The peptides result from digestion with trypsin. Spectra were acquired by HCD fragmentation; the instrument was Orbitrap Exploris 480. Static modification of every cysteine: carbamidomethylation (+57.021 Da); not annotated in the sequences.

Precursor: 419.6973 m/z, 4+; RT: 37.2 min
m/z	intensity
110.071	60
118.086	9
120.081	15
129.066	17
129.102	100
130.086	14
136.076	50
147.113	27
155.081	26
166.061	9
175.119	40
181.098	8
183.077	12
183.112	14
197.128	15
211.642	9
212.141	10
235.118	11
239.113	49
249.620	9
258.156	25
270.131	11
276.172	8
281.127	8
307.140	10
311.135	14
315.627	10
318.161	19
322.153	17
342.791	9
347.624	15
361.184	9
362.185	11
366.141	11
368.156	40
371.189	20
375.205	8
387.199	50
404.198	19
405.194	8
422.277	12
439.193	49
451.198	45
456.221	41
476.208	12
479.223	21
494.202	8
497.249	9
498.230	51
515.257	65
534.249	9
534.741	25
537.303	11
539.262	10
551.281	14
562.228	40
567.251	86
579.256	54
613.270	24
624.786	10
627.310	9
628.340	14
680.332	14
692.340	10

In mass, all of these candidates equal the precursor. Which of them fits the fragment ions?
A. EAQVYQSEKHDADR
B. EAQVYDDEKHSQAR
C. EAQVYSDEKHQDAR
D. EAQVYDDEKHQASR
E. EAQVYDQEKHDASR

A, namely EAQVYQSEKHDADR. Matches (b and y ions) = 9 for A, 2 for B, 4 for C, 2 for D and 2 for E.

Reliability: 99%
Peak annotations: y1 = 175.119 | y3 = 361.184 | y3^2+ = 181.098 | y4 = 476.208 | y5 = 613.270 | y5^2+ = 307.140 | y6^2+ = 371.189 | y8^2+ = 479.223 | y10^2+ = 624.786 | y6-18^2+ = 362.185 | y9-18^2+ = 534.249 | y9-17^2+ = 534.741 | b2-18 = 183.077 | b3-18 = 311.135 | imm(H) = 110.071 | imm(Y) = 136.076
Apparently also in the isolation window: THEAQIQEM[Oxidation]R [z=3] - b2 = 239.113 | y2 = 322.153 | b3 = 368.156 | b4 = 439.193 | y3 = 451.198 | b5 = 567.251 | y4 = 579.256 | y5 = 692.340